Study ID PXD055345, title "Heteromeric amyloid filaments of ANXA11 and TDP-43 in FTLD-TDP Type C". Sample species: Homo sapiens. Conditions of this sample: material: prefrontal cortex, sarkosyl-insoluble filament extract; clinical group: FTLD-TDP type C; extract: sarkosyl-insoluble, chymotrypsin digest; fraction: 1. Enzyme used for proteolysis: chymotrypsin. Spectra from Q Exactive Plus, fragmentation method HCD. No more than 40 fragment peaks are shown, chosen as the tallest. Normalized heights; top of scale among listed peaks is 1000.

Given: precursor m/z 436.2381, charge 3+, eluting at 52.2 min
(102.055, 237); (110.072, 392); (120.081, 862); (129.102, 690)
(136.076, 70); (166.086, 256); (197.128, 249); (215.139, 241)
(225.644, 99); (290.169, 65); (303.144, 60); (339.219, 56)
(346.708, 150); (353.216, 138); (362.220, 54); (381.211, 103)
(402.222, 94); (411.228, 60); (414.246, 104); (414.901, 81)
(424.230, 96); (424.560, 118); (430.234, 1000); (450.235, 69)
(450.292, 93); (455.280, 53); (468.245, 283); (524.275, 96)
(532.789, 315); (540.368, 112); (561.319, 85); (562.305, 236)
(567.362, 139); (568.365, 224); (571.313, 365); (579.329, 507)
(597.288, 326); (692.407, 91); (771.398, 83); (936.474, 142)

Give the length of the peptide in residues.
10 amino acid residues.

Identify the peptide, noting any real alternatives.
ELKDEIERKF
Estimated probability: 99%

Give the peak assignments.
102.055 = a1 | 120.081 = imm F | 166.086 = y1 | 215.139 = a2 | 225.644 = y3^2+ | 290.169 = y4^2+ | 346.708 = y5^2+ | 353.216 = b3-H2O | 402.222 = y6-H2O^2+ | 411.228 = y6^2+ | 414.246 = int ERK | 430.234 = parent-H2O^3+ | 468.245 = b4-H2O | 524.275 = y8-NH3^2+ | 532.789 = y8^2+ | 561.319 = y4-H2O | 571.313 = b9^2+ | 579.329 = y4 | 597.288 = b5-H2O | 692.407 = y5 | 936.474 = y7

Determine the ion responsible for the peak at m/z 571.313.
You are looking at b9^2+ at m/z 571.313, which corresponds to the first 9 residues (ELKDEIERK), charge 2+.

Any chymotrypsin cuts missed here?
1 (after L2).

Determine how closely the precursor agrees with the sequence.
Calculated m/z: 436.2382; error: -0.3 ppm.

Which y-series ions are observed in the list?
y1, y3, y4, y5, y6, y7 and y8.